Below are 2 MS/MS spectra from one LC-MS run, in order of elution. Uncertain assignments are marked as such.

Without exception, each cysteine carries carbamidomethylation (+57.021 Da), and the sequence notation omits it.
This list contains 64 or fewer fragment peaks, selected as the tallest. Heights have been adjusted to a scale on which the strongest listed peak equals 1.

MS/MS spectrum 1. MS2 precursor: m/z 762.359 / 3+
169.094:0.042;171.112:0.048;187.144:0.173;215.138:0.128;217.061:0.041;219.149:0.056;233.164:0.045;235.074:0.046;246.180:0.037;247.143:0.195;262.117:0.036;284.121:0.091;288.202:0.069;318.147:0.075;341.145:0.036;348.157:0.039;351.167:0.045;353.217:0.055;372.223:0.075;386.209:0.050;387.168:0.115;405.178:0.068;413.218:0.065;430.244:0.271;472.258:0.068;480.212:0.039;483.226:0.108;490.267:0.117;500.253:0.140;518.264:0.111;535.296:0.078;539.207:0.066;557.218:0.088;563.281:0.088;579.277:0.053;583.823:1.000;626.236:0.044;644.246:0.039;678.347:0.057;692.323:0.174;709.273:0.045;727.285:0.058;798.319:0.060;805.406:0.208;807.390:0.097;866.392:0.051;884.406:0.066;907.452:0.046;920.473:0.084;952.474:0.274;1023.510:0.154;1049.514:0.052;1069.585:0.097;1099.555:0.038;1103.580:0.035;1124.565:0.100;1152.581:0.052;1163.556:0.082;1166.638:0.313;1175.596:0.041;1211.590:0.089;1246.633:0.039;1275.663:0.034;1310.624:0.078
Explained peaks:
ion	m/z
y2 +VK	246.180
y4 +DW(ox)	563.281
y5 +E	692.323
y6 +I	805.406
y7 +F	952.474
y8 +A	1023.510
y9 +T	1124.565
y10 +S	1211.590
y16 2+	884.406
b2 +GL	171.112
b3 +M(ox)	318.147
b4 +S	405.178
b5 +L	518.264
y3-H2O	430.244
b4-H2O	387.168
b5-H2O	500.253
a5	490.267
internal PAD	284.121
internal PADG	341.145
internal LM(ox)S	348.157
internal PADGSE	557.218
Ranked matches:
1. GLM(ox)SLPADGSESTAFIEDW(ox)VK (prob. 75%)

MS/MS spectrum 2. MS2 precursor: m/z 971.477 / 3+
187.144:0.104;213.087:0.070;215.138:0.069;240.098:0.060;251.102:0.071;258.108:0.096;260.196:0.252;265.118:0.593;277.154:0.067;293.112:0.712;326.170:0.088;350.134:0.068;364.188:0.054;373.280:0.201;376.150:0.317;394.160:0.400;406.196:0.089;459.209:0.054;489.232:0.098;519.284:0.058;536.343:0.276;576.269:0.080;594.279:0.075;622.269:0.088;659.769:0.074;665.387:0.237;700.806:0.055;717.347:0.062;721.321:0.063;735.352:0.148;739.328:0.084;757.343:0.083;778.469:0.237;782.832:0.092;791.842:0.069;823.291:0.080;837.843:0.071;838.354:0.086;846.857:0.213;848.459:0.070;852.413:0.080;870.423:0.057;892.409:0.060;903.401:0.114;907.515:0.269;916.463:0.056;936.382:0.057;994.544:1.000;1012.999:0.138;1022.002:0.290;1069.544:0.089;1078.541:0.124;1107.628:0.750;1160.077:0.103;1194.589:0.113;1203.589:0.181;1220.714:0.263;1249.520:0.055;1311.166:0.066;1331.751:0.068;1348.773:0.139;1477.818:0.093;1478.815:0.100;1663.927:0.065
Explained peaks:
ion	m/z
y2 +LK	260.196
y3 +L	373.280
y3 2+	187.144
y4 +Y	536.343
y5 +E	665.387
y6 +I	778.469
y7 +E	907.515
y8 +S	994.544
y9 +L	1107.628
y10 +L	1220.714
y11 +Q	1348.773
y12 +E	1477.818
y17 2+	1022.002
y18 2+ +L	1078.541
y19 2+ +Y	1160.077
y20 2+ +S	1203.589
b2 +YE	293.112
b3 +T	394.160
b5 +LS	594.279
b6 +Y	757.343
b7 +L	870.423
y11-NH3	1331.751
y17-H2O 2+	1012.999
y18-H2O 2+	1069.544
y20-H2O 2+	1194.589
b3-H2O	376.150
b4-H2O	489.232
b5-H2O	576.269
b6-H2O	739.328
b7-H2O	852.413
a2	265.118
internal PD	213.087
internal TL	215.138
internal EQ-H2O	240.098
internal SY	251.102
internal EQ	258.108
internal YL	277.154
internal LPD	326.170
internal LSY	364.188
internal IEY	406.196
internal SEIE	459.209
internal IEYL	519.284
y12 iso1	1478.815
Ranked matches:
1. YETLSYLPDLSEEQLLSEIEYLLK + an aluminium ion in place of three protons (+23.958 Da) (site open) (prob. 90%)
Protein: Ribulose bisphosphate carboxylase small subunit, chloroplastic (LOC107771723, Q84QE5); Location: 69-92

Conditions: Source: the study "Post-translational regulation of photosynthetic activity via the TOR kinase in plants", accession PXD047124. Sample source (organism): Nicotiana benthamiana. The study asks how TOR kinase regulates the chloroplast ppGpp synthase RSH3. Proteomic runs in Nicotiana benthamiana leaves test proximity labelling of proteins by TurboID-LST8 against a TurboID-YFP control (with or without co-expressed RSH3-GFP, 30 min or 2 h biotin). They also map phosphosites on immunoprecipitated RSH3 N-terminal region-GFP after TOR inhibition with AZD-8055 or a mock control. The sample: material: leaf; treatment: biotin labelling; time: 30 min; extract: streptavidin enrichment of biotinylated proteins. Digestion: trypsin. The instrument was Q Exactive, and the fragmentation method was HCD.